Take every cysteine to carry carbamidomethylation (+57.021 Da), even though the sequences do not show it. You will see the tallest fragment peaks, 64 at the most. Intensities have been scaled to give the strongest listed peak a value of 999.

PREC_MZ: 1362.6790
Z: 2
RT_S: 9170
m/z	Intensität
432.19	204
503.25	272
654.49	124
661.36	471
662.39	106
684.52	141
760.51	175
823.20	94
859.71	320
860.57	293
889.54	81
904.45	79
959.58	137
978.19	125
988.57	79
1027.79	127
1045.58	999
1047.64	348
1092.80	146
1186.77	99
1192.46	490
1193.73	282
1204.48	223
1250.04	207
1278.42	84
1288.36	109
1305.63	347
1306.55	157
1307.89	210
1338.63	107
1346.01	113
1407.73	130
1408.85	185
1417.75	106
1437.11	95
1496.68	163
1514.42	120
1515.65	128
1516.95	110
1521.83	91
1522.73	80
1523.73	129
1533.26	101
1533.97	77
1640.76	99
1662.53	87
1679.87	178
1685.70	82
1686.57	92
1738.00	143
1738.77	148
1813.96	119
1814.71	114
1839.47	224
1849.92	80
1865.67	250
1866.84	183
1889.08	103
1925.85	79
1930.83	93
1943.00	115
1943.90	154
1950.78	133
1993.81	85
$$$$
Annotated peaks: y4 at 432.19, y5 at 503.25, b7 at 654.49, y7 at 661.36, y7 M+1 at 662.39, y8 at 760.51, y9 at 859.71, y10 at 988.57, y11 at 1045.58, b11-NH3 at 1186.77, y12 at 1192.46, y13 at 1305.63, y13 M+1 at 1306.55, b14-NH3 at 1515.65, y15 at 1521.83, y15 M+1 at 1522.73, b15 at 1679.87, y17 at 1813.96, y18-NH3 at 1925.85, y18 at 1943.00, y18 M+1 at 1943.90
First choice: LLPATSAQEEYDTLFGEVVSAAADAR
How sure: secure
Calculated mass: 2723.3290 Da | Backbone bonds with an ion: 13 of 25 | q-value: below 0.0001 | Organism: Escherichia coli | Precursor neutral mass: 2723.343 Da | Residues the ladder does not order: L1-A7, E10-Y11, D12-T13, S20-A21, A23-R26

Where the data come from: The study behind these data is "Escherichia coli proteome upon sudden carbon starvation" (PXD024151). In terms of species, the sample is from Escherichia coli. The sample: material: cells. Proteolysis: trypsin. Fragment spectra were generated by CID and measured on LTQ Orbitrap Elite. Fragment m/z values are accurate only to about 0.5.